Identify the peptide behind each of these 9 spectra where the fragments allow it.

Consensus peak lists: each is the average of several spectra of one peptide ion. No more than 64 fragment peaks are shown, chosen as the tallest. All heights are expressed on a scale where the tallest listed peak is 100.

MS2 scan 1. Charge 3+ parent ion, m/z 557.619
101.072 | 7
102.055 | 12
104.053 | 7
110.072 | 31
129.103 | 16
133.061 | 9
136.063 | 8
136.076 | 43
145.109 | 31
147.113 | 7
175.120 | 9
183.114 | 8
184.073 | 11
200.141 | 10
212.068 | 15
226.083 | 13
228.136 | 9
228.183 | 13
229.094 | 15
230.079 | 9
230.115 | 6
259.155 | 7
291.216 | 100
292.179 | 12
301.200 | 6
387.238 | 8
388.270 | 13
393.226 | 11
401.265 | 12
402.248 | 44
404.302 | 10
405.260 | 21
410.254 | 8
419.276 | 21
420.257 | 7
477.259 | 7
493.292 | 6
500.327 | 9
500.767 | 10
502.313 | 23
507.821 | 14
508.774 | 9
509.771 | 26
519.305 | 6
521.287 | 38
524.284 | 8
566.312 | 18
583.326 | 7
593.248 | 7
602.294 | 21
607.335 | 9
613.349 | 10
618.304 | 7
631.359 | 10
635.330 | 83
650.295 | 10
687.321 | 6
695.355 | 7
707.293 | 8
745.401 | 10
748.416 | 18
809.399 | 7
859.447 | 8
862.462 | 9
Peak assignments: 291.216 [y1], 419.276 [y2], 566.312 [y3], 695.355 [y4], 809.399 [y5], 292.179 [b1], 393.226 [b2], 521.287 [b3], 635.330 [b4], 748.416 [b5], 862.462 [b6], 401.265 [y2-H2O], 402.248 [y2-NH3], 502.313 [y3-CH4SO], 631.359 [y4-CH4SO], 745.401 [y5-CH4SO], 859.447 [y6-CH4SO], 618.304 [b4-NH3], 493.292 [a3], 607.335 [a4], 200.141 [int(NL-CO)], 228.136 [int(NL)], 229.094 [int(NN)], 230.115 [int(TQ)], 101.072 [imm(Q)], 102.055 [imm(E)], 104.053 [imm(M)], 145.109 [cleaved tag]
Candidates, best first: {"(itraq4)-FTQNLNNEM(ox)QK(itraq4)": 0.99}

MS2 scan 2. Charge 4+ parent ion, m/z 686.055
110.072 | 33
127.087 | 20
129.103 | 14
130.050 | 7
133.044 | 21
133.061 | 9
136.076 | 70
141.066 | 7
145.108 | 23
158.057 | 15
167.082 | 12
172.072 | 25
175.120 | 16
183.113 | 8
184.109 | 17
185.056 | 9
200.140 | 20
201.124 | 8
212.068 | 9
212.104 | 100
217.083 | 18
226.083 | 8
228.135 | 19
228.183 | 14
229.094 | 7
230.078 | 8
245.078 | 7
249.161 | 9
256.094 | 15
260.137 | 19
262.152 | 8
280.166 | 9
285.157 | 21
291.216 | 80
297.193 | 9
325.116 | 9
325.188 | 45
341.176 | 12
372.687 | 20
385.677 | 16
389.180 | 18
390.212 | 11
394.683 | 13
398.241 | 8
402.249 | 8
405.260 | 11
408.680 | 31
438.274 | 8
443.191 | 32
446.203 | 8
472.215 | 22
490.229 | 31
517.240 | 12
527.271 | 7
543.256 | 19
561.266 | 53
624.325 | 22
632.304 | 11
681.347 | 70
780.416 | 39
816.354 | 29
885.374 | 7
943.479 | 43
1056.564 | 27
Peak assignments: 175.120 [y1], 262.152 [y2], 390.212 [y3], 527.271 [y4], 624.325 [y5], 681.347 [y6], 341.176 [y6++], 780.416 [y7], 943.479 [y8], 1056.564 [y9], 260.137 [b1], 389.180 [b2], 490.229 [b3], 561.266 [b4], 632.304 [b5], 472.215 [b3-H2O], 543.256 [b4-H2O], 816.354 [b7-H3PO4], 184.109 [int(PN-CO)], 200.140 [int(NI-CO)], 212.104 [int(PN)], 217.083 [int(DT)], 228.135 [int(NI)], 325.188 [int(PNI)], 438.274 [int(PNIL)], 110.072 [imm(H)], 133.044 [imm(C(cam))], 136.076 [imm(Y)], 145.108 [cleaved tag]
Candidates, best first: {"(itraq4)-DETAAS(ph)DC(cam)ADTPNILYVGPHQSR": 0.80, "(itraq4)-DETAASDC(cam)ADT(ph)PNILYVGPHQSR": 0.15}
The peaks do not settle the modification site.

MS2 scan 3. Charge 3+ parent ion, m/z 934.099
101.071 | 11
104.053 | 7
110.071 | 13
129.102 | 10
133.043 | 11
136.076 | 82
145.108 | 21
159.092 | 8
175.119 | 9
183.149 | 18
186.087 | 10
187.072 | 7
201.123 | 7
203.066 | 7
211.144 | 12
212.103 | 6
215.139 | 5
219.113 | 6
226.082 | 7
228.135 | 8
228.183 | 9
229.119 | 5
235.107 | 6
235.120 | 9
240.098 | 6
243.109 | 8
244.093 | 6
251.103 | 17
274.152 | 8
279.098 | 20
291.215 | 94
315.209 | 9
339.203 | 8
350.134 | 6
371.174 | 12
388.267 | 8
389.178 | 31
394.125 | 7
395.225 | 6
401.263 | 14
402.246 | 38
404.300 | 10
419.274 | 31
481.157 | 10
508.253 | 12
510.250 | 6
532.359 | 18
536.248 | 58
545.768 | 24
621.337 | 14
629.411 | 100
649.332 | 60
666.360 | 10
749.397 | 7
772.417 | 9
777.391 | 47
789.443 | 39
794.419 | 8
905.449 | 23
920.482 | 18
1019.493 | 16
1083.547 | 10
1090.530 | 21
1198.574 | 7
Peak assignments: 291.215 [y1], 419.274 [y2], 532.359 [y3], 629.411 [y4], 315.209 [y4++], 789.443 [y5], 395.225 [y5++], 920.482 [y6], 1083.547 [y7], 1198.574 [y8], 274.152 [b1], 389.178 [b2], 536.248 [b3], 649.332 [b4], 777.391 [b5], 905.449 [b6], 1019.493 [b7], 1090.530 [b8], 401.263 [y2-H2O], 402.246 [y2-NH3], 772.417 [y5-NH3], 508.253 [a3], 621.337 [a4], 749.397 [a5], 183.149 [int(PL-CO)], 186.087 [int(NA)], 203.066 [int(SD)], 211.144 [int(PL)], 219.113 [int(AF)], 235.107 [int(FS)], 243.109 [int(QN)], 251.103 [int(DY-CO)], 279.098 [int(DY)], 339.203 [int(PLQ)], 350.134 [int(FSD)], 371.174 [int(QQN)], 394.125 [int(DYD)], 481.157 [int(SDYD)], 101.071 [imm(Q)], 104.053 [imm(M)], 133.043 [imm(C(cam))], 136.076 [imm(Y)], 145.108 [cleaved tag]
Candidates, best first: {"(itraq4)-EDFLQQNAFSDYDYMC(cam)PLQK(itraq4)": 0.99}

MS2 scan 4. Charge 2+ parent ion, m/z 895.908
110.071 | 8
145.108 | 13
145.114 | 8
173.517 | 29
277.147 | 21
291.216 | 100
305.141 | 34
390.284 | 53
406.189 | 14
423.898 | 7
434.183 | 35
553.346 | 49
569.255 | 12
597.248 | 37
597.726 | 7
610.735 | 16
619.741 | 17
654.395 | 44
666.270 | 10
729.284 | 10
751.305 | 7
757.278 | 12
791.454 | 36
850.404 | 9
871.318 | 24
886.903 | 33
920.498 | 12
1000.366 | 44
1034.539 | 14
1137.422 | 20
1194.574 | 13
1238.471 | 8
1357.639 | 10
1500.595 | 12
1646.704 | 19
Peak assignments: 291.216 [y1], 390.284 [y2], 553.346 [y3], 654.395 [y4], 791.454 [y5], 920.498 [y6], 1034.539 [y7], 1194.574 [y8], 1357.639 [y9], 305.141 [b1], 434.183 [b2], 597.248 [b3], 757.278 [b4], 871.318 [b5], 1000.366 [b6], 1137.422 [b7], 1238.471 [b8], 619.741 [b8++], 1500.595 [b10], 610.735 [b8-H2O++], 277.147 [a1], 406.189 [a2], 569.255 [a3], 729.284 [a4], 886.903 [prec-H2O++], 110.071 [imm(H)], 145.108 [cleaved tag]
Candidates, best first: {"(itraq4)-C(cam)EYC(cam)NEHTYVK(itraq4)": 0.99}

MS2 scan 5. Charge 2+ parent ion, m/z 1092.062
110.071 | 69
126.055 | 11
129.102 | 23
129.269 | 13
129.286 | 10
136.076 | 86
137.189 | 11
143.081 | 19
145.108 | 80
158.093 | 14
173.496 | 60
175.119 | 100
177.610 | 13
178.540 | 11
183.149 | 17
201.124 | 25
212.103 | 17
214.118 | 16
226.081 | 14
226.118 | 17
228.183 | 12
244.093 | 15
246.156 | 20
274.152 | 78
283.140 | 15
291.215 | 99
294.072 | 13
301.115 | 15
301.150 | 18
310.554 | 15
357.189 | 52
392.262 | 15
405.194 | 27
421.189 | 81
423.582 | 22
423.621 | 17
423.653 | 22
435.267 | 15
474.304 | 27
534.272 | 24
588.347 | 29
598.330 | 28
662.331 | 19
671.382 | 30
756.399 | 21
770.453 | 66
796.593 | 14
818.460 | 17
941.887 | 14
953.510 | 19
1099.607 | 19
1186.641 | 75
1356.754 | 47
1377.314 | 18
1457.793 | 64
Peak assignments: 175.119 [y1], 474.304 [y4], 588.347 [y5], 274.152 [b1], 421.189 [b2], 534.272 [b3], 662.331 [b4], 158.093 [y1-NH3], 671.382 [y6-CH4SO], 770.453 [y7-CH4SO], 1099.607 [y10-CH4SO], 1186.641 [y11-CH4SO], 1356.754 [y13-CH4SO], 1457.793 [y14-CH4SO], 357.189 [b2-CH4SO], 598.330 [b4-CH4SO], 756.399 [b6-CH4SO], 246.156 [a1], 145.108 [cleaved tag]
Candidates, best first: {"(itraq4)-EM(ox)IQTGISTIDVM(ox)NSIVR": 0.90}

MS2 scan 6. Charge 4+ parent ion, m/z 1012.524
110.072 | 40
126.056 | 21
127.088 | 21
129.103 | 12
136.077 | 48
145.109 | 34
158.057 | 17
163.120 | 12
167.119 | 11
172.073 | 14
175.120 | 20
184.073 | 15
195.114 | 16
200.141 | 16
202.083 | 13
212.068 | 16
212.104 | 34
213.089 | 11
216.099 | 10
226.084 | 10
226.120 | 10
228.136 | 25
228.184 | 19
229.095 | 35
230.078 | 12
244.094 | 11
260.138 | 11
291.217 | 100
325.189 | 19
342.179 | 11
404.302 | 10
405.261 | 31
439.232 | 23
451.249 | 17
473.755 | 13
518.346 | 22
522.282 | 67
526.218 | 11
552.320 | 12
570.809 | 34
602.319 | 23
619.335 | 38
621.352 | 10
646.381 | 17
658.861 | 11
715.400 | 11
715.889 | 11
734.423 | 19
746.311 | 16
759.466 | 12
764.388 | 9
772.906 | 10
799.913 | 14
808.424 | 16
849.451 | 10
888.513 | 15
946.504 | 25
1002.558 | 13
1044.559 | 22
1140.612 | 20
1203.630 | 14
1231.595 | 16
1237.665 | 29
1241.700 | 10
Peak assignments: 291.217 [y1], 405.261 [y2], 518.346 [y3], 734.423 [y5], 849.451 [y6], 946.504 [y7], 473.755 [y7++], 522.282 [y8++], 1140.612 [y9], 570.809 [y9++], 1237.665 [y10], 619.335 [y10++], 260.138 [b1], 646.381 [b3], 759.466 [b4], 888.513 [b5], 1002.558 [b6], 1203.630 [b8], 602.319 [b8++], 658.861 [b9++], 715.889 [b10++], 772.906 [b11++], 808.424 [b12++], 764.388 [b11-NH3++], 799.913 [b12-NH3++], 167.119 [int(PP-CO)], 184.073 [int(NS-H2O)], 195.114 [int(PP)], 200.141 [int(NI-CO)], 202.083 [int(NS)], 212.104 [int(PN)], 213.089 [int(PD)], 216.099 [int(EN-CO)], 226.084 [int(EN-H2O)], 228.136 [int(NI)], 229.095 [int(NN)], 244.094 [int(EN)], 325.189 [int(PNI)], 342.179 [int(NLN)], 439.232 [int(PNIN)], 526.218 [int(PPDTD)], 552.320 [int(PNINI)], 145.109 [cleaved tag]
Candidates, best first: {"(itraq4)-DK(itraq4)NIENSNLNNAPNINITSNNNIPPPPDTDINK(itraq4)": 0.99}

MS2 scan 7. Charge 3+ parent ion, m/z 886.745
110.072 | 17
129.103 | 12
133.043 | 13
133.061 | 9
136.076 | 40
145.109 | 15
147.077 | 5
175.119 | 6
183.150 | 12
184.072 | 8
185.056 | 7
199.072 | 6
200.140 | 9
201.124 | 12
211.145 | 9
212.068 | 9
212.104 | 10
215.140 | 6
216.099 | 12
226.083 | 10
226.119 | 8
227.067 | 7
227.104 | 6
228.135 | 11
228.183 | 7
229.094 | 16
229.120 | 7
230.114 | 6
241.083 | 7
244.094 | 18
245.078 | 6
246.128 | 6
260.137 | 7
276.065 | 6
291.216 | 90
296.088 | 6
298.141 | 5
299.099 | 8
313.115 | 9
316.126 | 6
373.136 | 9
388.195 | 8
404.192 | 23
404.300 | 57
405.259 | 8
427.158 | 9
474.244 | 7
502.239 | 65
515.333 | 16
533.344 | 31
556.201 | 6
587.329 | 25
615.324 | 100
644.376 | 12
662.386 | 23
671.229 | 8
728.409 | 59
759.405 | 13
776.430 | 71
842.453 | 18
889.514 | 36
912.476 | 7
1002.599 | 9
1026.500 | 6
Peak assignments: 291.216 [y1], 404.300 [y2], 533.344 [y3], 662.386 [y4], 776.430 [y5], 889.514 [y6], 1002.599 [y7], 260.137 [b1], 388.195 [b2], 502.239 [b3], 615.324 [b4], 728.409 [b5], 842.453 [b6], 515.333 [y3-H2O], 644.376 [y4-H2O], 759.405 [y5-NH3], 1026.500 [b8-H3PO4], 474.244 [a3], 587.329 [a4], 200.140 [int(NI-CO)], 216.099 [int(DQ-CO)], 227.067 [int(ED-H2O)], 228.135 [int(NI)], 244.094 [int(DQ)], 245.078 [int(ED)], 276.065 [int(DC(cam))], 373.136 [int(DQE)], 133.043 [imm(C(cam))], 145.109 [cleaved tag]
Candidates, best first: {"(itraq4)-DQNILNS(ph)DQEDC(cam)LINEELK(itraq4)": 0.99}

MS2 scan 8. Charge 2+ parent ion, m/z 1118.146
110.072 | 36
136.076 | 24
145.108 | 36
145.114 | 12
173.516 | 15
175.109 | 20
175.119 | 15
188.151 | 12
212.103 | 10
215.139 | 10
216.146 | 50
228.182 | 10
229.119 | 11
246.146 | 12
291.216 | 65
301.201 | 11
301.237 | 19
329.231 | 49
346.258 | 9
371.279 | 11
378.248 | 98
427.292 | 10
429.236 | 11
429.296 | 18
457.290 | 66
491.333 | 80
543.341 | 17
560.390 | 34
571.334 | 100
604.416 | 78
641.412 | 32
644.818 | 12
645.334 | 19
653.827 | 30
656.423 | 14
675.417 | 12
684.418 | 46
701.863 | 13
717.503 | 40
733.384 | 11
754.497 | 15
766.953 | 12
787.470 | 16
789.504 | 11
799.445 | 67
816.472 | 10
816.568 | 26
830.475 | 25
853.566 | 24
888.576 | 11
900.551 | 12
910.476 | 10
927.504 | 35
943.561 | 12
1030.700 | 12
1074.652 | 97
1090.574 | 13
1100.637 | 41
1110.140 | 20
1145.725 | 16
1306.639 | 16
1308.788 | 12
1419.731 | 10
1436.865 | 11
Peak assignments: 291.216 [y1], 378.248 [y2], 491.333 [y3], 604.416 [y4], 717.503 [y5], 816.568 [y6], 1030.700 [y8], 1145.725 [y9], 1308.788 [y10], 1436.865 [y11], 216.146 [b1], 329.231 [b2], 457.290 [b3], 571.334 [b4], 684.418 [b5], 799.445 [b6], 927.504 [b7], 1090.574 [b8], 1306.639 [b10], 1419.731 [b11], 910.476 [b7-NH3], 188.151 [a1], 301.237 [a2], 429.296 [a3], 543.341 [a4], 656.423 [a5], 215.139 [int(TL)], 229.119 [int(LD)], 427.292 [int(TLVI)], 429.236 [int(DTLV)], 136.076 [imm(Y)], 145.108 [cleaved tag]
Candidates, best first: {"(itraq4)-AIQNLDQYDTLVIIISK(itraq4)": 0.99}

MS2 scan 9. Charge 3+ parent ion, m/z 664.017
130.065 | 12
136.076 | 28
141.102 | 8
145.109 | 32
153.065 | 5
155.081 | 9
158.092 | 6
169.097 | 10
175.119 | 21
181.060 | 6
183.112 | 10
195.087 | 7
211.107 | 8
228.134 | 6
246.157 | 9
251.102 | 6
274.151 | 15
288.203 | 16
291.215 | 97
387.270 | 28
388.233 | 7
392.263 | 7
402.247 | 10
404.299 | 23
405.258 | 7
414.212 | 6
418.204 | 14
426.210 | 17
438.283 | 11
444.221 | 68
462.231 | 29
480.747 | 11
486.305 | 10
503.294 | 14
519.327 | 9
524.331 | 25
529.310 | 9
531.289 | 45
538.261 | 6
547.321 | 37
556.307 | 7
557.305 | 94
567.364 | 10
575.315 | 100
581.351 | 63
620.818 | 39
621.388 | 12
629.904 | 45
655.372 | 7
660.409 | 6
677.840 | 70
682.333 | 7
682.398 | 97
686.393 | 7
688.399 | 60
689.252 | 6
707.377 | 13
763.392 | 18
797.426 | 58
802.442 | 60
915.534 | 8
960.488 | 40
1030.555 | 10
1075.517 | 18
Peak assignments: 175.119 [y1], 288.203 [y2], 387.270 [y3], 524.331 [y4], 581.351 [y5], 682.398 [y6], 797.426 [y7], 960.488 [y8], 480.747 [y8++], 1075.517 [y9], 538.261 [y9++], 274.151 [b1], 462.231 [b3], 575.315 [b4], 688.399 [b5], 802.442 [b6], 915.534 [b7], 1030.555 [b8], 158.092 [y1-NH3], 444.221 [b3-H2O], 557.305 [b4-H2O], 246.157 [a1], 547.321 [a4], 660.409 [a5], 195.087 [int(GH)], 228.134 [int(IN)], 136.076 [imm(Y)], 145.109 [cleaved tag]
Candidates, best first: {"(itraq4)-ESTIINLDYDTGHVLR": 0.99}

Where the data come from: The biological material was derived from Plasmodium falciparum. Acquired with HCD fragmentation.